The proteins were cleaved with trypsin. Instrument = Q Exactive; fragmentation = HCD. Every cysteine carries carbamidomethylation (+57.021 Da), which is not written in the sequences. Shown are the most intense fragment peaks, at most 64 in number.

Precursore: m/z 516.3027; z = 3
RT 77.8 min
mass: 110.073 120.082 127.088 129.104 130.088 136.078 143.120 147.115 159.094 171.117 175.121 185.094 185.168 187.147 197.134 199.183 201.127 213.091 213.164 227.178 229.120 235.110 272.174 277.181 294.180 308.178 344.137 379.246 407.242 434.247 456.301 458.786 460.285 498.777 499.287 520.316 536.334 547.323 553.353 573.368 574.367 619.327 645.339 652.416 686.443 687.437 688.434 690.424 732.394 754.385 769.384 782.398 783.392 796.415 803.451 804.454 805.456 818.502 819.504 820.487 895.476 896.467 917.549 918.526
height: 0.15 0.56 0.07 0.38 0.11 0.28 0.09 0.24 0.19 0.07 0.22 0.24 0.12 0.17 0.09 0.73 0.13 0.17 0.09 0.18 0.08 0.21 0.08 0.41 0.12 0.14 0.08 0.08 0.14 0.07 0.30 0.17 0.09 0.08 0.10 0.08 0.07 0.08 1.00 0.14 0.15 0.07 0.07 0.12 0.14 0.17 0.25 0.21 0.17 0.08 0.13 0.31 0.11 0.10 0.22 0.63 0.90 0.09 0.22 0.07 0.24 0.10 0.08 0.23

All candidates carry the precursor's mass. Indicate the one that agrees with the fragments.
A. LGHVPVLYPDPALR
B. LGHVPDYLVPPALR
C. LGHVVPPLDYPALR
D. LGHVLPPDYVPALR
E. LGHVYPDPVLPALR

B
Per candidate, the matched b and y ions number 4 for A, 10 for B, 4 for C, 5 for D and 5 for E.

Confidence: 0.99
Explained peaks:
imm. H	110.073
imm. Y	136.078
a2	143.120
b2	171.117
y1	175.121
y5(2+)	277.181
b3	308.178
b4	407.242
y4	456.301
y5-NH3	536.334
y5	553.353
b6	619.327
y6	652.416
b7	782.398
b8	895.476